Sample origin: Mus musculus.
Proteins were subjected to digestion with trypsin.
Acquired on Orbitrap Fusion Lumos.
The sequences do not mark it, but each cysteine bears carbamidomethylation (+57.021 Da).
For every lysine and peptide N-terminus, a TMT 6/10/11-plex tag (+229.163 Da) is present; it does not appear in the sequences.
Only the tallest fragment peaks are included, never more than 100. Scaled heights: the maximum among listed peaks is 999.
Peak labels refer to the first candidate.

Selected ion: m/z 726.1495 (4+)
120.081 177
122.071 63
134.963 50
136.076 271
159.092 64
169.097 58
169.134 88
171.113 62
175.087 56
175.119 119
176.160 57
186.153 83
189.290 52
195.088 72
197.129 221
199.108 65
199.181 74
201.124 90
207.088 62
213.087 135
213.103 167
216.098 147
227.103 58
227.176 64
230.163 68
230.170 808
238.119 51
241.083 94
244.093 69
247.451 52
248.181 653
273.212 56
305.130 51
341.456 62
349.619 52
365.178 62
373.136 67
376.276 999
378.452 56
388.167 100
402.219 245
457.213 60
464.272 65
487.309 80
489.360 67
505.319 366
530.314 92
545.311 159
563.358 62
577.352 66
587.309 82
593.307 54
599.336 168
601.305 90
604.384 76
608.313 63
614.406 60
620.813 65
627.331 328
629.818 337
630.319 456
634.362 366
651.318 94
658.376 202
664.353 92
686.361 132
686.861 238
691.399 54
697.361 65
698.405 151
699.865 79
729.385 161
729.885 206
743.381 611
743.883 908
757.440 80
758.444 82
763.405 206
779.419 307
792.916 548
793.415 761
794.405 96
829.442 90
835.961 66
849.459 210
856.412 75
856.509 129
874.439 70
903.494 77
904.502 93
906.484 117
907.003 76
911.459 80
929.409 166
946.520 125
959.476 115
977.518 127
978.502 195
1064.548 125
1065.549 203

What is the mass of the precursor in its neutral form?
Evaluating 4 × (m/z − 1.00728) gives 2900.569 Da.

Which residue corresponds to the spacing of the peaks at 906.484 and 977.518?
They sit 71.034 apart, and that matches alanine (A) (residue mass 71.037).

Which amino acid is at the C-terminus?
Lysine [K].

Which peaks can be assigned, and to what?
{"376.276": "y1 +K", "505.319": "y2 +E", "634.362": "y3 +E", "763.405": "y4 +E", "978.502": "y6 +SQ", "464.272": "b2 +AY", "664.353": "b4 +AE", "906.484": "b6 +EL", "977.518": "b7 +A", "1064.548": "b8 +S", "601.305": "b9++ +H", "629.818": "b10++ +G", "686.361": "b11++ +L", "743.381": "b12++ +N", "792.916": "b13++ +V", "849.459": "b14++ +I", "487.309": "y2-H2O", "874.439": "y5-NH3", "620.813": "b10-H2O++", "273.212": "a1", "136.076": "Imm-Y", "230.170": "intact tag", "630.319": "b10++ M+1", "743.883": "b12++ M+1", "793.415": "b13++ M+1"}

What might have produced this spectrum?
AYAEELASHGLNVILISQEEEK
P(correct): 99%

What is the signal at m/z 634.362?
Assignment for m/z 634.362: y3, i.e. the last 3 residues (EEK), charge 1+.

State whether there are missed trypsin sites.
None were missed.

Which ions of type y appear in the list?
y1, y2, y3, y4 and y6.

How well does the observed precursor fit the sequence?
The calculated m/z is 726.1457, so the error is +5.2 ppm.